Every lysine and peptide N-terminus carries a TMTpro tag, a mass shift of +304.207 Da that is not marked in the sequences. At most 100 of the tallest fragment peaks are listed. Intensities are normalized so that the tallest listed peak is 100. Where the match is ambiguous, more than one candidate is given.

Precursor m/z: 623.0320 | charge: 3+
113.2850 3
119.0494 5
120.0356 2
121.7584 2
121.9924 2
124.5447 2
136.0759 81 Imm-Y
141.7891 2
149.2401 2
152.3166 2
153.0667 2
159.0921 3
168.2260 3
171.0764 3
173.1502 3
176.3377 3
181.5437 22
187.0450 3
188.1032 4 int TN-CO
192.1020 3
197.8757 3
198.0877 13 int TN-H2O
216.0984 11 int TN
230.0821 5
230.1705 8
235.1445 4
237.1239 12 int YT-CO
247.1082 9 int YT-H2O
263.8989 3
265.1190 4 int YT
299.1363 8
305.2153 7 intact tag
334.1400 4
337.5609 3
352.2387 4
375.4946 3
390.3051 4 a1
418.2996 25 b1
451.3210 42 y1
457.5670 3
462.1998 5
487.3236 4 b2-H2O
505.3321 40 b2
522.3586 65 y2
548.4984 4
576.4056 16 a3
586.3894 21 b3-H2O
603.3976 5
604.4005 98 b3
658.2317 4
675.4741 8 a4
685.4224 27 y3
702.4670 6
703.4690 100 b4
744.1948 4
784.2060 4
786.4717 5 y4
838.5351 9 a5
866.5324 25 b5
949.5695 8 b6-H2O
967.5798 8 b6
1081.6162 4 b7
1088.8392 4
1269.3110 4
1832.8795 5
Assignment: LSVVYTNTYAK, 99%
Monoisotopic mass: 1866.0748 Da | Precursor mass error: -0.3 ppm | Share of listed intensity explained: 80% | Bond coverage: 10 of 10 | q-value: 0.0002 | From protein: Disintegrin and metalloproteinase domain-containing protein 22 (Adam22, Q9R1V6) | Residues: 255-265 | Organism: Mus musculus | Neutral mass: 1866.074 Da

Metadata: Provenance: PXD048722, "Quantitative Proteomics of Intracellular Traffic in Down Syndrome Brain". The sample was sourced from Mus musculus. Conditions of this sample: strain: Ts65Dn x B6C3F1 offspring; material: cerebral cortex synaptic fraction; extract: Triton-insoluble synaptic fraction. Enzymatic digestion was performed using trypsin. What were the spectra measured on? Orbitrap Fusion.